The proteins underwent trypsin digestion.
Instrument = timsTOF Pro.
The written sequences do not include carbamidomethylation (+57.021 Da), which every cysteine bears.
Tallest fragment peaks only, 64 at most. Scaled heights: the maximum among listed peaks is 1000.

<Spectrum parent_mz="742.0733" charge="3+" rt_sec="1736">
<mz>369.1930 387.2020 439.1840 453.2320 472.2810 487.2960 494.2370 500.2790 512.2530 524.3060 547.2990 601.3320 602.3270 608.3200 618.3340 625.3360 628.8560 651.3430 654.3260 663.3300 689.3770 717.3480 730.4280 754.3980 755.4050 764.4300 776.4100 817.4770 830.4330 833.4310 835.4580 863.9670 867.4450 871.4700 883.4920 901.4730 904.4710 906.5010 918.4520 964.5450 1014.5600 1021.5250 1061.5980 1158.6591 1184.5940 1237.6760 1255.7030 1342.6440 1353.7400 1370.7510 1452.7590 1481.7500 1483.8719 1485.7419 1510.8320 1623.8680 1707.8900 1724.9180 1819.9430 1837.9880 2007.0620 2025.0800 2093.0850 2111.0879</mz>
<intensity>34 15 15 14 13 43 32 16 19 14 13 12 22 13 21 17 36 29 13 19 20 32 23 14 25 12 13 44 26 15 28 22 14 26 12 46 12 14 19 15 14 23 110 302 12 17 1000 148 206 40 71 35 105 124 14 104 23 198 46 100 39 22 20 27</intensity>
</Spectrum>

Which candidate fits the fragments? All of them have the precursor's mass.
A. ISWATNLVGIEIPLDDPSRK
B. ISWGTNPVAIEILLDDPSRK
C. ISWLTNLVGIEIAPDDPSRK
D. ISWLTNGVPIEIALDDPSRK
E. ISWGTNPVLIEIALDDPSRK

(D)
Looking at matched b and y ions, we get 7 for A, 7 for B, 11 for C, 17 for D and 10 for E.

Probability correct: 99%
Peak labels: b3-H2O 369.1930, b3 387.2020, y4 487.2960, b4 500.2790, int. PIEIA 524.3060, b5 601.3320, y5 602.3270, y11^2+ 628.8560, y6 717.3480, b7-H2O 754.3980, y14^2+ 755.4050, y7 830.4330, b8 871.4700, y8 901.4730, y9 1014.5600, y12 1353.7400, y15 1623.8680, y16-NH3 1707.8900, y16 1724.9180, y17 1837.9880, y18-NH3 2007.0620, y19-H2O 2093.0850, y19 2111.0879
Likely interfering peptide: LDPPPFSLIVETR, charge 2, m/z 742.41; its peaks: y7 817.4770, y8 964.5450, y9 1061.5980, y11 1255.7030